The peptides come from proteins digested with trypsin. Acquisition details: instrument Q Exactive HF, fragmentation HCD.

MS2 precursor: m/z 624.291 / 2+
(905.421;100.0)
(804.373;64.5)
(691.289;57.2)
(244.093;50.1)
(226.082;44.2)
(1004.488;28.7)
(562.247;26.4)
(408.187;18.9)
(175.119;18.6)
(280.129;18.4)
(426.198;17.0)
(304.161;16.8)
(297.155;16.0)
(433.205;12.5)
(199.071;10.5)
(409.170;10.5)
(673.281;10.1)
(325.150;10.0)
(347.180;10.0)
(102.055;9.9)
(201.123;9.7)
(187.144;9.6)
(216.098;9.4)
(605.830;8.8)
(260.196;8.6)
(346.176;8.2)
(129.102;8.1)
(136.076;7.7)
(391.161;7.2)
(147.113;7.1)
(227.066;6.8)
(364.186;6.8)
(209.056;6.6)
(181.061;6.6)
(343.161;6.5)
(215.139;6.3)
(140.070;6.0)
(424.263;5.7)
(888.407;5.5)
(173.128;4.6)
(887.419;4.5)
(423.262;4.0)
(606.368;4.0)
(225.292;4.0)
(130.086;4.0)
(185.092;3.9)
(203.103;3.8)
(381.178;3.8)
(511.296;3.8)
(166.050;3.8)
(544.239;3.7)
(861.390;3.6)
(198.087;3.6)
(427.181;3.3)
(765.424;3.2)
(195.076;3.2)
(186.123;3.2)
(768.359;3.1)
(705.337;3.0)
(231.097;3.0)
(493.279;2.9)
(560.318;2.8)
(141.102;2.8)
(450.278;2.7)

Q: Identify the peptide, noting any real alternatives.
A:
#1 ENVTLEEEER (confidence 99%)

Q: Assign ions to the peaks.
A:
mz,ion
905.421,y7
804.373,y6
691.289,y5
244.093,b2
226.082,b2-H2O
1004.488,y8
562.247,y4
175.119,y1
426.198,b4-H2O
304.161,y2
433.205,y3
673.281,y5-H2O
325.150,b3-H2O
102.055,a1
201.123,int VT
187.144,int TL-CO
216.098,a2
227.066,b2-NH3
343.161,b3
215.139,int TL
173.128,int VT-CO
887.419,y7-H2O
544.239,y4-H2O
427.181,b4-NH3

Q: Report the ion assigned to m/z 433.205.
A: The signal at m/z 433.205 corresponds to y3, namely the last 3 residues (EER), charge 1+.

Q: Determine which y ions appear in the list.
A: y1, y2, y3, y4, y5, y6, y7 and y8.